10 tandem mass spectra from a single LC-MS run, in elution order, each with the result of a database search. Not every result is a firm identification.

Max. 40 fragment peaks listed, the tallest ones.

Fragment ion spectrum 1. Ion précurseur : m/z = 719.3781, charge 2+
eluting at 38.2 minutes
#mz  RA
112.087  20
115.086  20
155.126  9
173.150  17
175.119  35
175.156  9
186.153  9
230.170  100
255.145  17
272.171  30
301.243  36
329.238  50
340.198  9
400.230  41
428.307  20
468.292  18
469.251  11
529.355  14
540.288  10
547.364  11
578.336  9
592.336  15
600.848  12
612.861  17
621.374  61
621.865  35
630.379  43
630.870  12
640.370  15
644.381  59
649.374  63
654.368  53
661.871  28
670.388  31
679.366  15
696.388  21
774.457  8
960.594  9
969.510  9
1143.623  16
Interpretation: [+229.1629]-VVTNARS[+79.9663]PGAR as its M+1 isotope
How sure: 0.65
Alternative assignments: -
Identified fragments: 112.087 = R-NH3 immonium; 175.119 = y1; 230.170 = cleaved tag; 301.243 = a1; 329.238 = b1; 400.230 = y4; 428.307 = b2; 469.251 = y5-H3PO4; 529.355 = b3; 696.388 = y7-H3PO4

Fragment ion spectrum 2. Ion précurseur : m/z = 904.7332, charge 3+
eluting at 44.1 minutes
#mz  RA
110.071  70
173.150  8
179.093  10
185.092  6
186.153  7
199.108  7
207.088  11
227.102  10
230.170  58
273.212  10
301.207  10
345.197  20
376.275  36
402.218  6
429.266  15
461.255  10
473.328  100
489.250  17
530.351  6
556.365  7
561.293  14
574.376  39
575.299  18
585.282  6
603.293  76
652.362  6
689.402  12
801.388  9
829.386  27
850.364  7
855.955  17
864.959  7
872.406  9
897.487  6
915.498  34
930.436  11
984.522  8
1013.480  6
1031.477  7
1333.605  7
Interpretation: [+229.1629]-N[+0.9840]GS[+79.9663]NPETTTSGGC[+57.0215]HSPEDTPK[+229.1629]
How sure: 0.90
Alternative assignments: -
Modifications: a TMT 6/10/11-plex tag on the N-terminus, deamidation on N1, phosphorylation on S3, carbamidomethylation on C13 and a TMT 6/10/11-plex tag on K21; Monoisotopic mass: 2711.1788 Da; Protein match: Golgin subfamily A member 2 (GOLGA2, Q08379); Order not fixed by the main ion series: S3-S15, P16-E17
Identified fragments: 110.071 = H immonium; 185.092 = internal SP; 199.108 = internal TP; 227.102 = internal PE; 230.170 = cleaved tag; 345.197 = b1; 376.275 = y1; 402.218 = b2; 473.328 = y2; 556.365 = y3-H2O; 561.293 = y8-H2O²⁺; 574.376 = y3; 585.282 = b4-H3PO4; 689.402 = y4; 850.364 = b15-H3PO4²⁺; 897.487 = y6-H2O; 915.498 = y6; 984.522 = y7-H2O; 1013.480 = b8-H3PO4

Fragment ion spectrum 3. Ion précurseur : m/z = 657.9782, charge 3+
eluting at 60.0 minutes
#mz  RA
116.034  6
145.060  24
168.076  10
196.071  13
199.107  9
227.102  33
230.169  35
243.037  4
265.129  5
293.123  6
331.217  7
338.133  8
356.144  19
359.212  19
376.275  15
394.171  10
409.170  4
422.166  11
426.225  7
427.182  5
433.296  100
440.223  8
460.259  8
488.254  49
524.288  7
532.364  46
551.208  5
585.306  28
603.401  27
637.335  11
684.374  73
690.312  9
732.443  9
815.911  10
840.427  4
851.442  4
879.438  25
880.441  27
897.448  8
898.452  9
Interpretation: [+229.1629]-ESEDK[+229.1629]PEIEDVGS[+79.9663]
How sure: 0.75
Alternative assignments: -
Identified fragments: 145.060 = y2-H3PO4; 230.169 = cleaved tag; 243.037 = y2; 331.217 = a1; 359.212 = b1; 524.288 = b5²⁺; 637.335 = b7²⁺; 690.312 = b4; 815.911 = b10²⁺

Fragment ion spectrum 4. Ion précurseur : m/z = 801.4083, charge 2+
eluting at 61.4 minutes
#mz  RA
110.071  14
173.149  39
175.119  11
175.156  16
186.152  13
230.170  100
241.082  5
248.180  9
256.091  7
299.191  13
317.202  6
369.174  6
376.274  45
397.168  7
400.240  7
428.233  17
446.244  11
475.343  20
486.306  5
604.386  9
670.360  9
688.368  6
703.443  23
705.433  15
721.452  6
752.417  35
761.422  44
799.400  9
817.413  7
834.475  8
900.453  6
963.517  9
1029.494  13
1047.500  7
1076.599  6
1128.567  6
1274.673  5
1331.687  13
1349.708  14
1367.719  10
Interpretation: [+229.1629]-S[+79.9663]ELEETEVK[+229.1629]
How sure: 0.99
Alternative assignments: -
Modifications: a TMT 6/10/11-plex tag on the N-terminus, phosphorylation on S1 and a TMT 6/10/11-plex tag on K9; Monoisotopic mass: 1600.8003 Da; Protein match: Cohesin subunit SA-1 (STAG1, Q8WVM7); Order not fixed by the main ion series: none
Identified fragments: 230.170 = cleaved tag; 369.174 = a1; 376.274 = y1; 397.168 = b1; 428.233 = b2-H3PO4; 475.343 = y2; 604.386 = y3; 670.360 = b4-H3PO4; 705.433 = y4; 752.417 = precursor-H3PO4²⁺; 799.400 = b5-H3PO4; 834.475 = y5; 900.453 = b6-H3PO4; 963.517 = y6; 1029.494 = b7-H3PO4; 1076.599 = y7; 1128.567 = b8-H3PO4

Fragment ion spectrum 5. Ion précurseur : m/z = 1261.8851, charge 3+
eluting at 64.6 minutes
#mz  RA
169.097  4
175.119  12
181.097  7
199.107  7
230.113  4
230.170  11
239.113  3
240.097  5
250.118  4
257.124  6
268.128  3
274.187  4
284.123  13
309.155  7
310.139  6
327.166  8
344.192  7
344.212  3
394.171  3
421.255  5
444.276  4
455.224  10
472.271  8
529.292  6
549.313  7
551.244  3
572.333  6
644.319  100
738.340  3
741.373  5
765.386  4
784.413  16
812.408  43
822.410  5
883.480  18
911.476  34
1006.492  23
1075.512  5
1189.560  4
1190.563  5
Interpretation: [+229.1629]-GGQGDPAVPTQQPADPST[+79.9663]PEQQNS[+79.9663]PSGSEQFVR as its M+1 isotope
How sure: 0.65
Alternative assignments: [+229.1629]-GGQGDPAVPTQQPADPS[+79.9663]TPEQQNS[+79.9663]PSGSEQFVR as its M+1 isotope [0.25]; [+229.1629]-GGQGDPAVPT[+79.9663]QQPADPSTPEQQNS[+79.9663]PSGSEQFVR as its M+1 isotope [0.05]
Too few site-determining ions to place the modification firmly.
Protein match: Zinc finger protein 185 (ZNF185, O15231)
Identified fragments for the leading candidate: 169.097 = internal PA; 175.119 = y1; 181.097 = internal PT-H2O; 199.107 = internal PT; 230.113 = internal TQ; 230.170 = cleaved tag; 257.124 = internal QQ; 274.187 = y2; 284.123 = internal DPA; 309.155 = internal PTQ-H2O; 327.166 = internal PTQ; 344.212 = b2; 421.255 = y3; 444.276 = a3; 455.224 = y8²⁺; 472.271 = b3; 529.292 = b4; 549.313 = y4; 644.319 = b5; 741.373 = b6; 765.386 = y6; 784.413 = a7; 812.408 = b7; 822.410 = y7; 883.480 = a8; 911.476 = b8; 1006.492 = y9; 1075.512 = y10-H3PO4; 1189.560 = y11-H3PO4; 1190.563 = y11-H3PO4 13C

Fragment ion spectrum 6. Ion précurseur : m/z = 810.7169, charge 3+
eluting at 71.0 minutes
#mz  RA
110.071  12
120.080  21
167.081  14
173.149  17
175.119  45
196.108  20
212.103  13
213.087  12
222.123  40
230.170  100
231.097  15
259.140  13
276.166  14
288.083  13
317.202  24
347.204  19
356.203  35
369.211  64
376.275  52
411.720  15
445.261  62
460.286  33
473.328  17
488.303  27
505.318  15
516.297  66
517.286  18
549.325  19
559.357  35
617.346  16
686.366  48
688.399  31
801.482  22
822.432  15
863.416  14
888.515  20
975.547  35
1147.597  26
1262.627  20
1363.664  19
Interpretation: [+229.1629]-SQATS[+79.9663]PGQTN[+0.9840]GDSSLEVLATR as its M+1 isotope
How sure: 0.90
Alternative assignments: -
Modifications: a TMT 6/10/11-plex tag on the N-terminus, phosphorylation on S5 and deamidation on N10; Monoisotopic mass: 2428.1322 Da; Protein match: PDZ and LIM domain protein 2 (PDLIM2, Q96JY6); Order not fixed by the main ion series: S5-Q8, G11-D12
Identified fragments: 175.119 = y1; 230.170 = cleaved tag; 259.140 = y2-NH3; 276.166 = y2; 288.083 = internal N[+0.9840]GD; 317.202 = b1; 347.204 = y3; 445.261 = b2; 460.286 = y4; 488.303 = a3; 516.297 = b3; 559.357 = y5; 617.346 = b4; 686.366 = b5-H3PO4; 688.399 = y6; 801.482 = y7; 888.515 = y8; 975.547 = y9; 1147.597 = y11; 1262.627 = y12; 1363.664 = y13

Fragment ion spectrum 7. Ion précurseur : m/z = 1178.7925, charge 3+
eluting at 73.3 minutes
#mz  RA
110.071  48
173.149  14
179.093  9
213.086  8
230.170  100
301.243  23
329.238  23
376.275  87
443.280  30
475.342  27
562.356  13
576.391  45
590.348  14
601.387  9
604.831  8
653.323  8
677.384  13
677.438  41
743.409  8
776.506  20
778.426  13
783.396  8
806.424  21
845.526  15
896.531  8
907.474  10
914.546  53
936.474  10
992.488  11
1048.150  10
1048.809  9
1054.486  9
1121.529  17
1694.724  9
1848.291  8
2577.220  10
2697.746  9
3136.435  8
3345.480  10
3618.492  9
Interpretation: [+229.1629]-VNFSEEGETEEDDQDS[+79.9663]S[+79.9663]HS[+79.9663]S[+79.9663]VTTVK[+229.1629]
How sure: 0.40
Alternative assignments: [+229.1629]-VNFSEEGET[+79.9663]EEDDQDS[+79.9663]SHS[+79.9663]S[+79.9663]VTTVK[+229.1629] [0.20]; [+229.1629]-VNFSEEGET[+79.9663]EEDDQDS[+79.9663]S[+79.9663]HSS[+79.9663]VTTVK[+229.1629] [0.20]; [+229.1629]-VNFSEEGET[+79.9663]EEDDQDSS[+79.9663]HS[+79.9663]S[+79.9663]VTTVK[+229.1629] [0.15]
Too few site-determining ions to place the modification firmly.
Protein match: Torsin-1A-interacting protein 1 (TOR1AIP1, Q5JTV8)
Identified fragments for the leading candidate: 110.071 = H immonium; 230.170 = cleaved tag; 301.243 = a1; 329.238 = b1; 376.275 = y1; 443.280 = b2; 475.342 = y2; 562.356 = a3; 576.391 = y3; 590.348 = b3; 677.384 = b4; 677.438 = y4; 776.506 = y5; 778.426 = a5; 806.424 = b5; 845.526 = y6-H3PO4; 992.488 = b7; 1121.529 = b8

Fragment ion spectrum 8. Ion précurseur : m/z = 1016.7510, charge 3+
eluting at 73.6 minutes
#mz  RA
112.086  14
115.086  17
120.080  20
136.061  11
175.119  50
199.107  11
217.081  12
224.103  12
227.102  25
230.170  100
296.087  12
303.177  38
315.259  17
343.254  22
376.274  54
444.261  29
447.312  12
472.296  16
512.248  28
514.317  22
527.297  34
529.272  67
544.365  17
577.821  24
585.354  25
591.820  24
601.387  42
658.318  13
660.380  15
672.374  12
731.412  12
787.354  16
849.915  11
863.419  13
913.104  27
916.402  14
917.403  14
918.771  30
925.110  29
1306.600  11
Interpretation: [+229.1629]-LESTARPS[+79.9663]ES[+79.9663]S[+79.9663]EEFLEEEPEQR
How sure: 0.95
Alternative assignments: -
Modifications: a TMT 6/10/11-plex tag on the N-terminus, phosphorylation on S8, phosphorylation on S10 and phosphorylation on S11; Monoisotopic mass: 3047.2290 Da; Protein match: Soluble lamin-associated protein of 75 kDa (FAM169A, Q9Y6X4); Order not fixed by the main ion series: S3-T4, P7-L15, P19-E20
Identified fragments: 112.086 = R-NH3 immonium; 120.080 = F immonium; 175.119 = y1; 199.107 = internal EP-CO; 217.081 = internal ES; 227.102 = internal EP; 230.170 = cleaved tag; 303.177 = y2; 315.259 = a1; 343.254 = b1; 444.261 = b6²⁺; 472.296 = b2; 512.248 = y4-NH3; 527.297 = b8-H3PO4²⁺; 529.272 = y4; 591.820 = b9-H3PO4²⁺; 658.318 = y5; 660.380 = b4; 731.412 = b5; 787.354 = y6; 916.402 = y7; 917.403 = y7 13C

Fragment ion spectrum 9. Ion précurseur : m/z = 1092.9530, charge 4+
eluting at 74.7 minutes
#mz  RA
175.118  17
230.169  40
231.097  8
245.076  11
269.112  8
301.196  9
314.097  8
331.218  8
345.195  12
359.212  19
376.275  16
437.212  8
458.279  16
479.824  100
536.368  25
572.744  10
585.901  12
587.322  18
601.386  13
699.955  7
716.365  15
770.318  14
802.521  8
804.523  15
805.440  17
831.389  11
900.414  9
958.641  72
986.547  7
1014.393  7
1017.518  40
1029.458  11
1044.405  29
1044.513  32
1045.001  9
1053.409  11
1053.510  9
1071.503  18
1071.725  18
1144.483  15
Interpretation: [+229.1629]-EVEEDS[+79.9663]EDEEMS[+79.9663]EDEEDDS[+79.9663]SGEEVVIPQK[+229.1629]K[+229.1629]
How sure: 0.30
Alternative assignments: [+229.1629]-EVEEDS[+79.9663]EDEEMS[+79.9663]EDEEDDSS[+79.9663]GEEVVIPQK[+229.1629]K[+229.1629] [0.30]; [+229.1629]-EVEEDS[+79.9663]EDEEMSEDEEDDS[+79.9663]S[+79.9663]GEEVVIPQK[+229.1629]K[+229.1629] [0.30]
Too few site-determining ions to place the modification firmly.
Protein match: Nucleolin (NCL, P19338)
Identified fragments for the leading candidate: 230.169 = cleaved tag; 245.076 = internal ED; 331.218 = a1; 359.212 = b1; 376.275 = y1; 458.279 = b2; 479.824 = y4²⁺; 536.368 = y5²⁺; 585.901 = y6²⁺; 587.322 = b3; 699.955 = y8²⁺; 716.365 = b4; 831.389 = b5; 900.414 = b6-H3PO4; 958.641 = y4; 1029.458 = b7-H3PO4; 1071.725 = y5; 1144.483 = b8-H3PO4

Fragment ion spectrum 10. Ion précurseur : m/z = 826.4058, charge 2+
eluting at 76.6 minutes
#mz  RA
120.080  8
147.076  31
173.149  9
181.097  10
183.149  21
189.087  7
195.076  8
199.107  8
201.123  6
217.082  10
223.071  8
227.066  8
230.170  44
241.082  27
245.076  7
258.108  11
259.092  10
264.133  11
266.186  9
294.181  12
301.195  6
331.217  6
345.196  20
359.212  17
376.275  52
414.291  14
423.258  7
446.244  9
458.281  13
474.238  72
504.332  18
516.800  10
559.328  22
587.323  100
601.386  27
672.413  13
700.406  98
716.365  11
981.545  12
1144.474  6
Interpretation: [+229.1629]-DEILPTT[+79.9663]PISEQ
How sure: 0.75
Alternative assignments: [+229.1629]-DEILPT[+79.9663]TPISEQ [0.20]; [+229.1629]-DEILPTTPIS[+79.9663]EQ [0.05]
Too few site-determining ions to place the modification firmly.
Protein match: Small ribosomal subunit protein uS3 (RPS3, P23396)
Identified fragments for the leading candidate: 147.076 = y1; 181.097 = internal PT-H2O; 189.087 = internal SE-CO; 199.107 = internal PT; 201.123 = internal IS; 217.082 = internal SE; 230.170 = cleaved tag; 258.108 = y2-H2O; 259.092 = y2-NH3; 345.196 = b1; 446.244 = a2; 474.238 = b2; 559.328 = a3; 587.323 = b3; 672.413 = a4; 700.406 = b4; 981.545 = b7-H3PO4

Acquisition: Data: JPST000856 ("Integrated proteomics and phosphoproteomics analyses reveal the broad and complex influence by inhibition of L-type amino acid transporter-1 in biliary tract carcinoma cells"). The analysed material came from Homo sapiens. Conditions of this sample: strain: HuCCT1; material: biliary tract cancer cells; extract: IMAC phosphopeptide enrichment. The proteins underwent trypsin digestion. Acquisition instrument: Q Exactive.